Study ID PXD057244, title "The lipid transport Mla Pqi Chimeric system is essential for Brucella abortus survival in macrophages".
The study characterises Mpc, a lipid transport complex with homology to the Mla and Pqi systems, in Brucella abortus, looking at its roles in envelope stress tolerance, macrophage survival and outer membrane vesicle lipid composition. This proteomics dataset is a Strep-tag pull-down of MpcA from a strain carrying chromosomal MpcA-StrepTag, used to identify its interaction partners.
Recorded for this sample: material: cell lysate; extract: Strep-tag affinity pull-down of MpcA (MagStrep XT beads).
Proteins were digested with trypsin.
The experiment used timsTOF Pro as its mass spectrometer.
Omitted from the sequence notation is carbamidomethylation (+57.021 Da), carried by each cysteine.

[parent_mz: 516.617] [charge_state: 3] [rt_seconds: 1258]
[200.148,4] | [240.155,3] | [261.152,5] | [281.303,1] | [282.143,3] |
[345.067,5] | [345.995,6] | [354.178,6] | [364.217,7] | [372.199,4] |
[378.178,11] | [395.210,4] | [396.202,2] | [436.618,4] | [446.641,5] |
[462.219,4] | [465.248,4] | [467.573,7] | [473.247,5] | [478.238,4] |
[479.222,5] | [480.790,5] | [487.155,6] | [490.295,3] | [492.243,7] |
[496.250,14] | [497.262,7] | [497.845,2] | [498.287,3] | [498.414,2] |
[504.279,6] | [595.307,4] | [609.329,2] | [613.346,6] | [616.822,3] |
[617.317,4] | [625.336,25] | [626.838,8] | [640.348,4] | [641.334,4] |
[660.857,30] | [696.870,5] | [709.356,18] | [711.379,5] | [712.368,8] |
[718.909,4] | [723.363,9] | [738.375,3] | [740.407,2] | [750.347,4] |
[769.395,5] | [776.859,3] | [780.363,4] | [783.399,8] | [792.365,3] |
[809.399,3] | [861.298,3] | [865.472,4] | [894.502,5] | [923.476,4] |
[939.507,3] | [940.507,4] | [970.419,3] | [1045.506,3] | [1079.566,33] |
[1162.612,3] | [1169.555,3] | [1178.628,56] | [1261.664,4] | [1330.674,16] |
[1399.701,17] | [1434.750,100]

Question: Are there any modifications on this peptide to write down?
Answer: No.

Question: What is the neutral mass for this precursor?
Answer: Neutral mass: 1546.829 Da; formula: (m/z − 1.00728) × 3.

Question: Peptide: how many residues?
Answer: 14 residues.

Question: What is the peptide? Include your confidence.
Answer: INAAVREQGLTYGR - confident, 99%

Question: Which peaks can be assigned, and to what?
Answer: 395.210 -> y3; 496.250 -> y4; 609.329 -> y5; 923.476 -> y8; 1079.566 -> y9; 1178.628 -> y10; 625.336 -> y11++; 660.857 -> y12++; 1434.750 -> y13; 939.507 -> b9; 378.178 -> y3-NH3; 478.238 -> y4-H2O; 479.222 -> y4-NH3; 616.822 -> y11-NH3++; 709.356 -> y13-NH3++; 282.143 -> b3-NH3

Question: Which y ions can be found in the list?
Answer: y3, y4, y5, y8, y9, y10, y11, y12 and y13.

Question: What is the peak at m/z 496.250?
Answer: The peak at m/z 496.250 is the ion y4, which here means the last 4 residues (TYGR), charge 1+.